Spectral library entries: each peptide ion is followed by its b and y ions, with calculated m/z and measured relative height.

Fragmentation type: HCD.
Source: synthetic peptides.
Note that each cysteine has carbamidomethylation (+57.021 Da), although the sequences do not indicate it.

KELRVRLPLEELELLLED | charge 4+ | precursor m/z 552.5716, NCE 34
- 134.045 [36.8] <y1>
- 263.087 [15.8] <y2>
- 376.171 [4.9] <y3>
- 455.273 [3.4] <b11^3>
- 489.255 [0.3] <y4>
- 492.968 [3.7] <b12^3>
- 527.330 [1.5] <b4>
- 535.982 [15.3] <b13^3>
- 573.677 [5.4] <b14^3>
- 611.372 [1.2] <b15^3>
- 617.885 [3.5] <b10^2>
- 682.406 [11.0] <b11^2>
- 738.948 [12.1] <b12^2>
- 803.470 [99.7] <b13^2>
- 860.012 [100.0] <b14^2>
- 895.584 [0.5] <b7>
- 916.554 [53.2] <b15^2>
- 973.096 [2.6] <b16^2>

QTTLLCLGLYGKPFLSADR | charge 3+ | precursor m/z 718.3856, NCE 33
- 175.119 [13.4] <y1>
- 230.114 [8.6] <b2>
- 290.146 [0.6] <y2>
- 361.183 [2.5] <y3>
- 403.214 [9.0] <y7^2>
- 448.215 [8.9] <y4>
- 467.261 [2.4] <y8^2>
- 495.772 [2.0] <y9^2>
- 557.329 [3.0] <b5>
- 561.299 [9.1] <y5>
- 577.304 [6.2] <y10^2>
- 633.846 [3.3] <y11^2>
- 662.356 [16.3] <y12^2>
- 708.367 [7.2] <y6>
- 718.898 [13.8] <y13^2>
- 798.914 [25.6] <y14^2>
- 805.420 [100.0] <y7>
- 855.456 [20.0] <y15^2>
- 911.998 [4.6] <y16^2>
- 933.515 [5.7] <y8>
- 962.522 [6.9] <y17^2>
- 990.537 [27.0] <y9>
- 1013.046 [2.1] <y18^2>
- 1153.600 [22.7] <y10>
- 1266.684 [3.7] <y11>
- 1323.706 [11.5] <y12>
- 1436.790 [4.1] <y13>
- 1596.820 [0.8] <y14>

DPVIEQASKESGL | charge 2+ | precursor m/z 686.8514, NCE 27
- 132.102 [7.3] <y1>
- 189.123 [14.5] <y2>
- 213.087 [20.2] <b2>
- 276.155 [8.7] <y3>
- 312.155 [100.0] <b3>
- 405.198 [3.8] <y4>
- 410.214 [0.3] <y8^2>
- 425.239 [31.8] <b4>
- 474.735 [0.5] <y9^2>
- 484.756 [1.4] <b9^2>
- 531.277 [1.5] <y10^2>
- 533.293 [10.0] <y5>
- 549.277 [6.6] <b10^2>
- 554.282 [18.6] <b5>
- 580.812 [1.4] <y11^2>
- 592.793 [5.8] <b11^2>
- 620.325 [22.9] <y6>
- 621.304 [6.3] <b12^2>
- 629.338 [7.6] <y12^2>
- 682.341 [9.7] <b6>
- 691.362 [22.7] <y7>
- 753.378 [10.7] <b7>
- 819.421 [17.3] <y8>
- 840.410 [4.3] <b8>
- 948.463 [46.5] <y9>
- 968.505 [2.7] <b9>
- 1061.547 [31.0] <y10>
- 1097.547 [7.1] <b10>
- 1160.616 [4.4] <y11>
- 1184.579 [4.2] <b11>
- 1241.601 [2.5] <b12>

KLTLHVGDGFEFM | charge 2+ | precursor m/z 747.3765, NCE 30
- 150.058 [34.4] <y1>
- 242.186 [7.0] <b2>
- 297.127 [82.5] <y2>
- 343.234 [3.5] <b3>
- 426.169 [3.8] <y3>
- 432.751 [2.1] <b8^2>
- 456.318 [5.9] <b4>
- 461.261 [8.4] <b9^2>
- 534.795 [27.3] <b10^2>
- 593.377 [18.9] <b5>
- 599.317 [100.0] <b11^2>
- 672.851 [43.5] <b12^2>
- 683.329 [1.2] <y12^2>
- 692.445 [25.7] <b6>
- 749.467 [3.8] <b7>
- 802.308 [4.0] <y7>
- 864.494 [12.8] <b8>
- 901.376 [3.7] <y8>
- 921.515 [7.6] <b9>
- 1038.435 [7.9] <y9>
- 1068.584 [22.6] <b10>
- 1151.519 [2.6] <y10>
- 1197.626 [61.8] <b11>
- 1252.567 [6.5] <y11>
- 1344.695 [5.2] <b12>
- 1365.651 [2.5] <y12>

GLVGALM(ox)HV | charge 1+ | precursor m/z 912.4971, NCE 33
- 255.145 [100.0] <y2>
- 327.203 [9.4] <b4>
- 398.240 [27.6] <b5>
- 402.181 [30.0] <y3>
- 511.324 [14.8] <b6>
- 515.265 [11.2] <y4>
- 643.323 [14.5] <y6>
- 795.418 [13.8] <b8>

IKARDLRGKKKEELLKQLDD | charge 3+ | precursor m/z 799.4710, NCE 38
- 134.045 [5.6] <y1>
- 242.186 [15.0] <b2>
- 249.072 [22.1] <y2>
- 469.325 [12.5] <b4>
- 519.830 [5.9] <b9^2>
- 583.878 [7.0] <b10^2>
- 584.352 [100.0] <b5>
- 618.309 [5.4] <y5>
- 647.925 [7.2] <b11^2>
- 712.446 [10.9] <b12^2>
- 776.968 [31.0] <b13^2>
- 833.510 [39.3] <b14^2>
- 890.052 [60.7] <b15^2>
- 954.099 [61.0] <b16^2>
- 1018.129 [9.1] <b17^2>

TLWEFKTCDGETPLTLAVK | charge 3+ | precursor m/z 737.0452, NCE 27
- 147.113 [9.9] <y1>
- 215.139 [29.9] <b2>
- 371.247 [18.7] <y7^2>
- 401.218 [12.0] <b3>
- 421.771 [13.9] <y8^2>
- 530.261 [5.6] <b4>
- 741.487 [55.1] <y7>
- 766.903 [13.7] <y14^2>
- 840.437 [30.9] <y15^2>
- 842.535 [17.2] <y8>
- 904.959 [31.1] <y16^2>
- 906.472 [6.9] <b7>
- 997.998 [100.0] <y17^2>
- 1028.599 [10.1] <y10>
- 1404.704 [9.1] <y13>